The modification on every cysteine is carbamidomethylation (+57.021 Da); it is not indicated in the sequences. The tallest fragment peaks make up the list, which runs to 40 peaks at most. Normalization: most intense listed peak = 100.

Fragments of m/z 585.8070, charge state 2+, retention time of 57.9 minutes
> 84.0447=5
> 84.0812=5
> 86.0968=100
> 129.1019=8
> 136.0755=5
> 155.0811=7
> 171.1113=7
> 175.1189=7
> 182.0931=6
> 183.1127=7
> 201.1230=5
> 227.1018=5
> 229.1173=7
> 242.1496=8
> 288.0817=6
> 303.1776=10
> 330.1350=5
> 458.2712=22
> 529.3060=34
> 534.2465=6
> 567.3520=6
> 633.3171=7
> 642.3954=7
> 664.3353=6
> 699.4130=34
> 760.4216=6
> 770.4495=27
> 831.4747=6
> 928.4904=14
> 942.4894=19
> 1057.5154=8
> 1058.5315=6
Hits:
1. LDGDAGLAPSVR - firm
Chemical formula: C49H83N15O18
Precursor mass error: -3.9 ppm
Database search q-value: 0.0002
From protein: Peptidase M11 gametolysin domain-containing protein (CHLRE_05g232600v5, A0A2K3DRV8)
Protein positions: 431-442
Organism: Chlamydomonas reinhardtii
Neutral mass: 1169.599 Da
Annotation:
* 86.10 = Imm-L/I
* 171.11 = int GL
* 175.12 = y1
* 201.12 = a2
* 229.12 = b2
* 242.15 = int AGL
* 288.08 = int DGD
* 458.27 = y4
* 529.31 = y5
* 642.40 = y6
* 699.41 = y7
* 770.45 = y8
* 942.49 = y10
* 1057.52 = y11

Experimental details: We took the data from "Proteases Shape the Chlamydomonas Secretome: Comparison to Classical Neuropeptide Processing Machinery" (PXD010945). Sample species: Chlamydomonas reinhardtii. Recorded for this sample: material: soluble secretome of mating gametes; extract: SDS-PAGE gel slice, tryptic digest. The protease here was trypsin. Instrument = Orbitrap Fusion.